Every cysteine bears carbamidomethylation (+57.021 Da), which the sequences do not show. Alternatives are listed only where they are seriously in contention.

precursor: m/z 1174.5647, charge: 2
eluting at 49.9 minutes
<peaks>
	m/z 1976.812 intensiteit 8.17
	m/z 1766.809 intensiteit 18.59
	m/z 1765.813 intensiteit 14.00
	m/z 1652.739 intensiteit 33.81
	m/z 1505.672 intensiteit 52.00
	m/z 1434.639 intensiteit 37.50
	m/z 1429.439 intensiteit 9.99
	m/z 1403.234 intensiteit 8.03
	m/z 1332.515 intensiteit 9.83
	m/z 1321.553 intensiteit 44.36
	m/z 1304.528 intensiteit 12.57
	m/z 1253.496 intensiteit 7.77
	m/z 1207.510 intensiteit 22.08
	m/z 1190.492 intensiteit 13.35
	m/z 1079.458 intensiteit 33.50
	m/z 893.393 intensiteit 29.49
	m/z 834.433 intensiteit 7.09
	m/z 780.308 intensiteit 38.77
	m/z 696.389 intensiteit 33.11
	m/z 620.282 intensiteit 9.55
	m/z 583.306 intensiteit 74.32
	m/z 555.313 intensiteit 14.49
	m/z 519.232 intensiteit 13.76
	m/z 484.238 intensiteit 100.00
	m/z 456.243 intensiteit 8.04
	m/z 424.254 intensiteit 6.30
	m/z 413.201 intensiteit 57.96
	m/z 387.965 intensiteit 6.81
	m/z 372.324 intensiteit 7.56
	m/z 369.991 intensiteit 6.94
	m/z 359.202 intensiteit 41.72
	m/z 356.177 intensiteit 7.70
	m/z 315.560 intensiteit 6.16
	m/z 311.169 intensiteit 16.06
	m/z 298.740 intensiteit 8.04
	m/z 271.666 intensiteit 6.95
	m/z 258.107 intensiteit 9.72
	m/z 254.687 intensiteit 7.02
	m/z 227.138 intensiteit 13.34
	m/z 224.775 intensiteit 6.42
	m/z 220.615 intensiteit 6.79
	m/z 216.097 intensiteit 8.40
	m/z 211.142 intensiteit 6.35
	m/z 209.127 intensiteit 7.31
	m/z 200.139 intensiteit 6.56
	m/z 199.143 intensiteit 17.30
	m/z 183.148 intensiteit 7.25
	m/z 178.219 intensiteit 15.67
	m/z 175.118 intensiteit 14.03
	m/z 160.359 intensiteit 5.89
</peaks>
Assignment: [+42.0106]-AIEGAVLFALNQGEICTCPSR
Certainty: highly likely, 90%
PTMs: acetylation on the N-terminus
Precursor error: -6.5 ppm
Intensity explained: 81%
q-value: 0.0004
Protein: Aldehyde dehydrogenase (Fjoh_2967, A5FFM7)
Protein positions: 281-301
Organism: Flavobacterium johnsoniae
Neutral mass: 2347.115 Da
Order taken from the database: A1-I2, G13-E14, P19-S20
Labelled peaks:
| m/z | ion |
|---|---|
| 175.118 | y1 |
| 359.202 | y3 |
| 519.232 | y4 |
| 620.282 | y5 |
| 780.308 | y6 |
| 893.393 | y7 |
| 1079.458 | y9 |
| 1207.510 | y10 |
| 1321.553 | y11 |
| 1434.639 | y12 |
| 1505.672 | y13 |
| 1652.739 | y14 |
| 1765.813 | y15 |
| 227.138 | b2 |
| 356.177 | b3 |
| 413.201 | b4 |
| 484.238 | b5 |
| 583.306 | b6 |
| 696.389 | b7 |
| 1190.492 | y10-NH3 |
| 1304.528 | y11-NH3 |
| 209.127 | b2-H2O |
| 199.143 | a2 |
| 456.243 | a5 |
| 555.313 | a6 |
| 258.107 | int. EGA |
| 1766.809 | y15 isotope |

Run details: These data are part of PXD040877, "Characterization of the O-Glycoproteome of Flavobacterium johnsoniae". The sample was taken from Flavobacterium johnsoniae UW101. Digested with trypsin. Instrument = Orbitrap Fusion Lumos.